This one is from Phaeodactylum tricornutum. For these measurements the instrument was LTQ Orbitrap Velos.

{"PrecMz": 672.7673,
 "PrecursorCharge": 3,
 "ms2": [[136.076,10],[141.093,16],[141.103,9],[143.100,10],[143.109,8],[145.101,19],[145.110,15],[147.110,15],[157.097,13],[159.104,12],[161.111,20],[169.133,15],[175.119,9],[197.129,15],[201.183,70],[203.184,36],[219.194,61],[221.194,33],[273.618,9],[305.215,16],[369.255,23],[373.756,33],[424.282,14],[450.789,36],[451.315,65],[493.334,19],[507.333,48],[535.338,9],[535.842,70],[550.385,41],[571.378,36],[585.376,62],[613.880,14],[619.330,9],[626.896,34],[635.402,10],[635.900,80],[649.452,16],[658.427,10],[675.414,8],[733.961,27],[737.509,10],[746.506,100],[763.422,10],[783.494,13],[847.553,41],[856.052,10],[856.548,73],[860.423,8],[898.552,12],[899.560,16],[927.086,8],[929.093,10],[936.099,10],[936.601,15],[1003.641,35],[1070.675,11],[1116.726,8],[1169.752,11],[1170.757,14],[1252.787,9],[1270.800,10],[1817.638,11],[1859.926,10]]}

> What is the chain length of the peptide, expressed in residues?
A total of 10 residues.

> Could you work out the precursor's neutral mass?
2015.280 Da, calculated as (m/z − 1.00728) × 3.

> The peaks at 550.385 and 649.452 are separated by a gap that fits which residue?
Observed difference: 99.067. Matching residue: valine (V). Residue mass: 99.068.

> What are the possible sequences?
- [+304.2054]-K[+304.2054]YLGVTPVVK[+304.2054] 0.99

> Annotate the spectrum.
y(1)	451.315
y(2)	550.385
y(3)	649.452
y(4)	746.506
y(4) 2+	373.756
y(5)	847.553
y(5) 2+	424.282
y(7)	1003.641
y(8)	1116.726
b(1)	737.509
b(1) 2+	369.255
b(2) 2+	450.789
b(3) 2+	507.333
b(4)	1070.675
b(4) 2+	535.842
b(5)	1169.752
b(5) 2+	585.376
b(6)	1270.800
b(6) 2+	635.900
b(8) 2+	733.961
b(9) 2+	783.494
b(6)-H2O	1252.787
b(6)-H2O 2+	626.896
internal-GV	157.097
internal-PV-CO	169.133
internal-PV	197.129
imm Y	136.076
cleaved tag	305.215
b(5) isotope	1170.757

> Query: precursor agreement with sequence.
The calculated m/z comes out at 672.7710, for an error of -5.5 ppm.

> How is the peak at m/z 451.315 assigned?
The identity of the m/z 451.315 peak is y(1): the last residue (K), charge 1+.